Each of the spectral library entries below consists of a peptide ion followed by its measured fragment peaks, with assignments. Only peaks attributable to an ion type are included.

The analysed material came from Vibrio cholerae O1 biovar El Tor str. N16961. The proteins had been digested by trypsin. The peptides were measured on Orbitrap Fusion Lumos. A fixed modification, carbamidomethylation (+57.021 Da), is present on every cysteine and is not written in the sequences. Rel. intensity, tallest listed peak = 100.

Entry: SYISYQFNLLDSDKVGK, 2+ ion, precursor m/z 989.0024
120.08 18 [immonium F], 129.10 32 [y1-H2O], 130.09 10 [y1-NH3], 136.08 36 [immonium Y], 147.11 16 [y1],
201.12 22 [int(IS)], 204.13 28 [y2], 223.11 100 [a2], 229.12 14 [int(LD)], 244.13 12 [int(DK)],
251.10 92 [b2], 292.13 14 [int(YQ)], 303.20 14 [y3], 364.19 23 [b3], 379.16 15 [int(SYQ)],
431.30 21 [y4], 433.21 24 [b4-H2O], 451.22 12 [b4], 546.33 9 [y5], 596.27 11 [b5-H2O],
633.36 33 [y6], 748.39 38 [y7], 861.48 42 [y8], 974.55 19 [y9], 1071.56 11 [y10-NH3],
1088.60 38 [y10], 1235.67 51 [y11], 1346.70 23 [y12-NH3], 1363.73 20 [y12], 1526.79 13 [y13],
1613.81 22 [y14]
Probability: 99%

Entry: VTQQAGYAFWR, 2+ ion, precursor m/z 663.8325
101.07 46 [immonium Q], 120.08 100 [immonium F], 136.08 88 [immonium Y], 173.13 22 [a2], 175.12 44 [y1],
201.12 20 [b2], 579.31 21 [y4], 799.39 48 [y6], 870.43 54 [y7], 981.46 19 [y8-NH3],
998.48 48 [y8]
Probability: 99%

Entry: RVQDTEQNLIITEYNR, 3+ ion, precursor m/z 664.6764
136.08 28 [immonium Y], 175.12 21 [y1], 243.11 8 [int(QN)], 452.22 16 [y3], 486.23 18 [b8++],
499.26 8 [b4], 542.77 24 [b9++], 581.27 12 [y4], 600.31 15 [b5], 682.32 57 [y5],
729.35 27 [b6], 795.40 100 [y6], 857.42 21 [b7], 908.49 60 [y7], 918.46 11 [y15++],
971.46 67 [b8], 1084.54 37 [b9], 1197.63 9 [b10]
Probability: 99%

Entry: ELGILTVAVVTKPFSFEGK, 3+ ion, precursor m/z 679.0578
102.06 6 [a1], 120.08 11 [immonium F], 129.10 20 [y1-H2O], 143.12 48 [int(LG-CO)], 147.11 7 [y1],
171.11 16 [int(LG)], 173.13 14 [int(TV-CO)], 201.12 19 [int(TV)], 204.13 24 [y2], 215.14 100 [a2],
225.12 37 [b2-H2O], 230.15 12 [int(TK)], 243.13 18 [b2], 270.18 13 [int(VAV)], 272.16 23 [a3],
282.15 6 [b3-H2O], 284.20 9 [int(LGI)], 296.20 17 [int(LTV-H2O)], 300.16 21 [b3], 314.21 5 [int(LTV)],
315.17 5 [y3-H2O], 333.18 6 [y3], 371.23 19 [int(TVAV)], 385.25 32 [a4], 395.23 21 [b4-H2O],
413.24 5 [b4], 480.25 6 [y4], 567.27 9 [y5], 570.31 8 [y10++], 608.27 6 [int(PFSFE)],
619.84 11 [y11++], 655.36 22 [y12++], 704.90 18 [y13++], 714.34 6 [y6], 755.42 30 [y14++],
793.39 6 [y7-H2O], 802.96 6 [y15-H2O++], 811.40 90 [y7], 811.96 37 [y15++], 897.02 13 [y17++],
939.49 22 [y8], 1040.54 53 [y9], 1139.61 57 [y10], 1238.68 24 [y11], 1309.72 31 [y12],
1408.79 7 [y13]
Probability: 90%